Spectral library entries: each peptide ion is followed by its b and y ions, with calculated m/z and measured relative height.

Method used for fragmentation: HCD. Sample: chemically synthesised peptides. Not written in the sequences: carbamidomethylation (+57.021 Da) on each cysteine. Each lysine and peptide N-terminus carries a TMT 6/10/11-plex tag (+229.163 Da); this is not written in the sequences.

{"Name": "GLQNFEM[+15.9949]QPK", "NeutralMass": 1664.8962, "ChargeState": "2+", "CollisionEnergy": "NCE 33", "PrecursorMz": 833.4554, "mz": [287.192,376.276,400.276,473.328,528.334,601.387,642.377,748.422,789.446,877.465,918.488,1024.533,1065.524,1138.576,1193.582], "intensity": [0.13,0.11,0.25,1.00,0.23,0.09,0.19,0.07,0.13,0.06,0.21,0.02,0.05,0.04,0.09], "label": ["b1","y1","b2","y2","b3","y3","b4","y4","b5","y5","b6","y6","b7","y7","b8"]}

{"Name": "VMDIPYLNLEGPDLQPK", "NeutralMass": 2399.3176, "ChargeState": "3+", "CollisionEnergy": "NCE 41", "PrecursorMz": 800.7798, "mz": [329.239,376.276,460.279,473.328,575.306,601.387,688.390,714.471,785.443,829.498,926.551,948.506,983.572,1061.590,1112.615,1175.633], "intensity": [0.10,0.23,0.06,1.00,0.84,0.05,0.62,0.05,0.08,0.02,0.04,0.24,0.05,0.05,0.01,0.05], "label": ["b1","y1","b2","y2","b3","y3","b4","y4","b5","y5","y6","b6","y7","b7","y8","b8"]}

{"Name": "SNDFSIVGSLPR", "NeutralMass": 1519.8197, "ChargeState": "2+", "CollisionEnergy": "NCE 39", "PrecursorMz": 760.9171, "mz": [175.119,272.172,317.202,385.256,431.245,472.288,529.309,546.272,628.378,693.341,741.462,780.373,828.494,893.457,975.562,992.525,1049.547,1090.589,1136.578,1204.632,1249.663], "intensity": [0.30,0.53,0.27,0.10,0.15,0.06,0.19,1.00,0.14,0.16,0.08,0.49,0.15,0.40,0.58,0.14,0.11,0.10,0.16,0.11,0.05], "label": ["y1","y2","b1","y3","b2","y4","y5","b3","y6","b4","y7","b5","y8","b6","y9","b7","b8","y10","b9","y11","b10"]}

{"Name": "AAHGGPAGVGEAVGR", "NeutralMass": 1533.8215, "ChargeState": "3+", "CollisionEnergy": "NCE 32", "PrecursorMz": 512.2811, "mz": [175.119,232.140,255.155,283.666,301.207,312.177,331.209,360.703,372.244,396.222,402.246,424.732,456.749,474.267,485.259,502.777,509.303,513.770,531.289,566.325,567.299,582.299,588.310,602.817,623.346,652.351,687.378,744.400,815.437,848.458,912.490,969.511,1026.533], "intensity": [0.04,0.05,0.21,0.24,0.02,1.00,0.04,0.26,0.16,0.61,0.16,0.89,0.37,0.28,0.04,0.10,0.25,0.03,0.09,0.12,0.09,0.02,0.71,0.06,0.35,0.01,0.15,0.45,0.15,0.02,0.08,0.04,0.04], "label": ["y1","y2","b3 2+","b4 2+","b1","b5 2+","y3","b6 2+","b2","b7 2+","y4","b8 2+","y10 2+","b9 2+","y11 2+","b10 2+","b3","y12 2+","y5","b4","b11 2+","y13 2+","y6","b12 2+","b5","b13 2+","y7","y8","y9","b8","y10","y11","y12"]}

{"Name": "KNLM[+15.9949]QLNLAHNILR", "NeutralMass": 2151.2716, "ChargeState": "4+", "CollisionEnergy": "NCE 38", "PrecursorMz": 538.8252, "mz": [175.119,288.203,294.218,326.698,351.239,362.217,401.287,407.781,418.759,475.780,481.299,515.330,532.322,545.328,546.657,584.671,587.428,601.870,652.389,658.892,715.434,723.426,750.952,836.510,950.553,1063.637], "intensity": [0.53,0.19,0.10,0.59,0.22,0.10,0.21,0.49,0.03,0.02,0.53,0.87,0.03,0.72,0.03,0.03,0.02,0.28,1.00,0.69,0.14,0.52,0.07,0.14,0.15,0.02], "label": ["y1","y2","b1 2+","y5 2+","b2 2+","y6 2+","y3","b3 2+","y7 2+","y8 2+","b4 2+","y4","y9 2+","b5 2+","b10 3+","b11 3+","b1","b6 2+","y5","b7 2+","b8 2+","y6","b9 2+","y7","y8","y9"]}

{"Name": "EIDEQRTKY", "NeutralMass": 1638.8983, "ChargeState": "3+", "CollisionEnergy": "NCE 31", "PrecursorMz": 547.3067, "mz": [182.081,359.213,462.777,472.297,500.767,527.298,539.339,587.324,640.387,641.354,716.366,844.425], "intensity": [0.05,0.10,1.00,0.08,0.08,0.86,0.12,0.83,0.21,0.13,0.62,0.04], "label": ["y1","b1","y5 2+","b2","b6 2+","y6 2+","y2","b3","y3","y8 2+","b4","b5"]}